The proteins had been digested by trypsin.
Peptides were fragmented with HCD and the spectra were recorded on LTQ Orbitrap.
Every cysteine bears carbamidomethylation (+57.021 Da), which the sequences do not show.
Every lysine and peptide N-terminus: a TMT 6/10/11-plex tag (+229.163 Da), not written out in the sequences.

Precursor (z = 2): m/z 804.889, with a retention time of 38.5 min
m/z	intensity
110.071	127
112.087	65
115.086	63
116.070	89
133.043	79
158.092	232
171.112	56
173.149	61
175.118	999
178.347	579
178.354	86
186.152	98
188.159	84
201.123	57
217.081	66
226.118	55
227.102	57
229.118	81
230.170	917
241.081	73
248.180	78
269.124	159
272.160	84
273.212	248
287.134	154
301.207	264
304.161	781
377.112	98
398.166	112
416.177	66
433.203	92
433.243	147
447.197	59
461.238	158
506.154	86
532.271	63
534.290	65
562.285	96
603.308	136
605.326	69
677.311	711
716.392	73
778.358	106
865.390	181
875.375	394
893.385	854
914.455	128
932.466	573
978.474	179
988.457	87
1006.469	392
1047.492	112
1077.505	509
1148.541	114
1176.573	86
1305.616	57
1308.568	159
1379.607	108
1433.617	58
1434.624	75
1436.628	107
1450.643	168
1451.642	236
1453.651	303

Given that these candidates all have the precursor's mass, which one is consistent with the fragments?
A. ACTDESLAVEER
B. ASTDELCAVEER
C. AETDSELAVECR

Option A. Match counts for b and y ions: 19 for A, 11 for B and 3 for C.

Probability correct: 99%
Explained peaks: 112.087 imm(R-NH3), 133.043 imm(C(cam)), 158.092 y1-NH3, 171.112 int(AV), 175.118 y1, 201.123 int(SL), 217.081 int(TD), 229.118 int(VE), 230.170 intact tag, 272.160 int(SLA), 273.212 a1, 287.134 y2-NH3, 301.207 b1, 304.161 y2, 377.112 int(CTD), 416.177 y3-NH3, 433.203 y3, 433.243 a2, 461.238 b2, 506.154 int(CTDE), 532.271 y4, 534.290 a3, 562.285 b3, 603.308 y5, 677.311 b4, 716.392 y6, 865.390 a6, 875.375 b6-H2O, 893.385 b6, 914.455 y8-H2O, 932.466 y8, 978.474 a7, 988.457 b7-H2O, 1006.469 b7, 1047.492 y9, 1077.505 b8, 1148.541 y10, 1176.573 b9, 1305.616 b10, 1308.568 y11